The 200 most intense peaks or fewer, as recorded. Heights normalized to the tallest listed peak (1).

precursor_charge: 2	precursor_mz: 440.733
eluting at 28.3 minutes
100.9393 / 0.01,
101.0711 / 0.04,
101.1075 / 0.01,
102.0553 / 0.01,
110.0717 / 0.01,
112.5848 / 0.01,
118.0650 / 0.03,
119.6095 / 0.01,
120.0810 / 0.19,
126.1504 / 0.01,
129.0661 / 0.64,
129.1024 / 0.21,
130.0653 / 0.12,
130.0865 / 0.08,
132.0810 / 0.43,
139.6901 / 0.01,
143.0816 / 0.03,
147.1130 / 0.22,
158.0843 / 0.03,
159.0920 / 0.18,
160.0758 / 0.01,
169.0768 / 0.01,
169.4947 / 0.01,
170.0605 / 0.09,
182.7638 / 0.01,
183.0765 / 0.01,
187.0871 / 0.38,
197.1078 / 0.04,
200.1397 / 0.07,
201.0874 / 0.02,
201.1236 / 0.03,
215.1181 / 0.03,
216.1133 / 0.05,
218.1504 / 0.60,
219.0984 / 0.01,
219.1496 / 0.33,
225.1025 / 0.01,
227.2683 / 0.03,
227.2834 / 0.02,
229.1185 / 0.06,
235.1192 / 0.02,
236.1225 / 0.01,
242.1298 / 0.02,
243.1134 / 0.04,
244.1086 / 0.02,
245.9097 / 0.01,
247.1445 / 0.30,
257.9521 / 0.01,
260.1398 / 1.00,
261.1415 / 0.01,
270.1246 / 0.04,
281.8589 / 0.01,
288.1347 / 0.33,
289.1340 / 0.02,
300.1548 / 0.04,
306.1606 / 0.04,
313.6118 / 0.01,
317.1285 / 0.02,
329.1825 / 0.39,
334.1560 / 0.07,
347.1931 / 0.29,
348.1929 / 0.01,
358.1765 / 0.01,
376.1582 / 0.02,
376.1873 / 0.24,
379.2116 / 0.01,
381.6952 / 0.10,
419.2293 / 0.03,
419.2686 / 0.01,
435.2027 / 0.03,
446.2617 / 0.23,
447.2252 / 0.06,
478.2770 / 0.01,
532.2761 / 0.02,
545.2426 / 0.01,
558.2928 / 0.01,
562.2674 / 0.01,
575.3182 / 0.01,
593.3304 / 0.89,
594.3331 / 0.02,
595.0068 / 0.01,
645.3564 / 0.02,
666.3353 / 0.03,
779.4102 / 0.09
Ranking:
1. TWFVEAK - 0.99
Chemical formula: C43H61N9O11; Explained intensity: 72%; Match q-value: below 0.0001; Measured neutral mass: 879.451 Da; Order taken from the database: none
Interpreted peaks: 147.11 y(1), 218.15 y(2), 347.19 y(3), 446.26 y(4), 593.33 y(5), 779.41 y(6), 288.13 b(2), 435.20 b(3), 129.10 y(1)-H2O, 130.09 y(1)-NH3, 200.14 y(2)-H2O, 201.12 y(2)-NH3, 329.18 y(3)-H2O, 215.12 y(4)-NH3 2+, 575.32 y(5)-H2O, 381.70 y(6)-NH3 2+, 270.12 b(2)-H2O, 260.14 a(2), 183.08 int. EA-H2O, 201.09 int. EA, 219.15 int. FV-CO, 229.12 int. VE, 247.14 int. FV, 300.15 int. VEA, 306.16 int. WF-CO, 334.16 int. WF, 358.18 int. FVE-H2O, 376.19 int. FVE, 447.23 int. FVEA, 562.27 int. WFVE, 101.11 K immonium, 102.06 E immonium, 120.08 F immonium, 159.09 W immonium, 261.14 a(2) isotope, 348.19 y(3) isotope, 594.33 y(5) isotope

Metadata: Enzyme: trypsin. MS2 fragmentation method: HCD.